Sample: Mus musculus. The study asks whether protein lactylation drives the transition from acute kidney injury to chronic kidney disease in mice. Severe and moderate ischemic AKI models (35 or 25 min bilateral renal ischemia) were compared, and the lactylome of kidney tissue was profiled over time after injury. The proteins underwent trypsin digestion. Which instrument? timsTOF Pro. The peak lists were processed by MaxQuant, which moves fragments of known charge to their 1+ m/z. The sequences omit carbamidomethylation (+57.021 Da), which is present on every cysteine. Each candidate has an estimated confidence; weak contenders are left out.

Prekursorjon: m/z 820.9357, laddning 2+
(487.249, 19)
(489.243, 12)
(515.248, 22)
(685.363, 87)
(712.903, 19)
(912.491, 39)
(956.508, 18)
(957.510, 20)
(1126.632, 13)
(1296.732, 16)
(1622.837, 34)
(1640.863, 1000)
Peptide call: TDQGIK[hydroxyisobutyryl]NLPVGEAGR
Confidence: about even, 40%
Ion assignments: 489.243: y5, 515.248: b5, 685.363: y7, 712.903: y13 2+, 912.491: y9, 956.508: b8, 957.510: b8 isotope, 1126.632: y10, 1296.732: y12, 1640.863: prec